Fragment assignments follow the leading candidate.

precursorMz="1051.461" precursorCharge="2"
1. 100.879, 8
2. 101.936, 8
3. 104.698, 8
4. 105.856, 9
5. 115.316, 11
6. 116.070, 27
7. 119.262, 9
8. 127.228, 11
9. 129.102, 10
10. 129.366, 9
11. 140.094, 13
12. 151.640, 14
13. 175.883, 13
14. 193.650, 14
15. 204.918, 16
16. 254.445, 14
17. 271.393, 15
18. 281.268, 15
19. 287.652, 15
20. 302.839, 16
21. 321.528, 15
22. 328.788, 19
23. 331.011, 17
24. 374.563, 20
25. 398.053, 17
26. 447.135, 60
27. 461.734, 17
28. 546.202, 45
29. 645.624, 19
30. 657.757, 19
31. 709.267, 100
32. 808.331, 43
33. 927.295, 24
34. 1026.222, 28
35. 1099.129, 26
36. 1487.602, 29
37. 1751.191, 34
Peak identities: 116.07 (y1); 447.14 (b4); 546.20 (b5); 709.27 (b6); 808.33 (b7)
Sequence: TDDDVYVGYESLELADSNP
ID confidence: 90%
Runners-up: none in contention
PTMs: none
Molecular formula: C90H132N20O38
Theoretical neutral mass: 2100.9011 Da
Share of listed intensity explained: 35%
Taxon: Bos taurus
Observed mass: 2100.907 Da
Stretches of unproven order: T1-D4, G8-N18

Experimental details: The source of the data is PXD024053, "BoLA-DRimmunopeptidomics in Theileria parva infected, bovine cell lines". The sample originates from Bos taurus. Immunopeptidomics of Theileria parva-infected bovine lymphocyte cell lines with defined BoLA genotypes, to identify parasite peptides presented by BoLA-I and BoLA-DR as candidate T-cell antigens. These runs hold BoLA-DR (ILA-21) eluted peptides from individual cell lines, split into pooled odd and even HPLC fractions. Peptides analyzed as is, no protease digest.